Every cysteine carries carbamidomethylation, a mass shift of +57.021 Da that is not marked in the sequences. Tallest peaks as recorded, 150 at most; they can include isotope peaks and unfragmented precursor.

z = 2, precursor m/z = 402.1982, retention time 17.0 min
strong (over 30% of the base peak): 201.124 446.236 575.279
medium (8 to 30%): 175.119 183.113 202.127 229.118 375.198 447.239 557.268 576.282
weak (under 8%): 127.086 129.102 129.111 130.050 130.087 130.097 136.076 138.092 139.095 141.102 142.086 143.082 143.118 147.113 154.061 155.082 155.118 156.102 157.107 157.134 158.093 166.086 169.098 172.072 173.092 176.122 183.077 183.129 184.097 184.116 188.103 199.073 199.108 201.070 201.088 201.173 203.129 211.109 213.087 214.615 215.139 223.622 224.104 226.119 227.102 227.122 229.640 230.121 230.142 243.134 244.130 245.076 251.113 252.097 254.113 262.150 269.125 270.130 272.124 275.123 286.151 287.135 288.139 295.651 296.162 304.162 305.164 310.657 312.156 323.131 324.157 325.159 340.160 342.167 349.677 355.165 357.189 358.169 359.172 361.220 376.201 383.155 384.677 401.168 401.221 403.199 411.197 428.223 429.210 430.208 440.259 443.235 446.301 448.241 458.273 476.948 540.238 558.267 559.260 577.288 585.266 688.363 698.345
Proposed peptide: DLEAAER
Confidence in the match: 0.99
Not ruled out: none
Mods: none
Theoretical neutral mass: 802.3821 Da
Precursor mass error: -0.3 ppm
Matched intensity: 86%
Bond coverage: 6 of 6
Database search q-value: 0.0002
Taxon: Homo sapiens
Measured neutral mass: 802.382 Da
Residues whose order the peaks leave open: none
Peak labels:
ion	m/z
internal AA	143.082
y1-H2O	157.107
y1-NH3	158.093
internal EA-CO	173.092
y1	175.119
y1+i	176.122
internal EA-H2O	183.077
internal EA	201.088
a2	201.124
a2+i	202.127
a2+2i	203.129
b2-H2O	211.109
y4-H2O^2	214.615
internal LE-CO	215.139
y4^2	223.622
b2	229.118
b2+i	230.121
internal LE	243.134
internal EAA-H2O	254.113
internal EAA	272.124
y2-H2O	286.151
y2-NH3	287.135
y2-NH3+i	288.139
y2	304.162
y2+i	305.164
y3-H2O	357.189
y3-NH3	358.169
y3-NH3+i	359.172
y3	375.198
y3+i	376.201
internal EAAE	401.168
y4-H2O	428.223
y4-NH3	429.210
y4	446.236
y4+i	447.239
y4+2i	448.241
y5-H2O	557.268
y5-H2O+i	558.267
y5	575.279
y5+i	576.282
y5+2i	577.288
y6	688.363

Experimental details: Derived from Homo sapiens. Experimental condition: material: lens fiber cells; extract: urea-insoluble fraction. The peptides result from digestion with trypsin. Acquired on Q Exactive with HCD.